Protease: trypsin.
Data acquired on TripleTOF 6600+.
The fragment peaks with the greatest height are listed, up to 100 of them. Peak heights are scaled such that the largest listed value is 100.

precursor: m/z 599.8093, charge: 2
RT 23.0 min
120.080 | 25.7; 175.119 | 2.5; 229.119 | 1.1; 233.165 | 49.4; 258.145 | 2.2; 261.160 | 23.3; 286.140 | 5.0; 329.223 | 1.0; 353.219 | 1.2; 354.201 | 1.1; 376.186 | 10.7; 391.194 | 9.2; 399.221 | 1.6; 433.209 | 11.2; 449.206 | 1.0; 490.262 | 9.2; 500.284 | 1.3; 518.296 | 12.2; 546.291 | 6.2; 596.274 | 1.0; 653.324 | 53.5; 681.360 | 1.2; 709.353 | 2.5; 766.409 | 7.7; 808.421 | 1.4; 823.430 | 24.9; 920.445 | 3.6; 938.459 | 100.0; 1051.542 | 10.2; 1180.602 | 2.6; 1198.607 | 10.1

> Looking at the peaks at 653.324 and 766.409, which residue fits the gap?
gap=113.085; residue=leucine or isoleucine (L/I); residue mass=113.084

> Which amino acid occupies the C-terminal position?
Arginine (R)

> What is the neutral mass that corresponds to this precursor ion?
It comes to 1197.604 Da, via (m/z − 1.00728) × 2.

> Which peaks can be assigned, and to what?
y1 175.119 | y3 391.194 | y4 490.262 | y5 653.324 | y6 766.409 | y7 823.430 | y8 938.459 | y9 1051.542 | b2 261.160 | b3 376.186 | b4 433.209 | b5 546.291 | b6 709.353 | b7 808.421 | y8-18 920.445 | a2 233.165 | a5 518.296 | a6 681.360 | parent 1198.607 | internal-LD 229.119 | internal-LDG 286.140 | internal-LDGI 399.221 | internal-DGIY 449.206 | Imm-F 120.080

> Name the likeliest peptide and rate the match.
FLDGIYVSER
Estimated confidence: firm

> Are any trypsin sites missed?
No site was missed.

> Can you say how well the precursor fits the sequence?
Error +0.9 ppm vs. calculated m/z 599.8088.

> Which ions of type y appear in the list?
y1, y3, y4, y5, y6, y7, y8 and y9.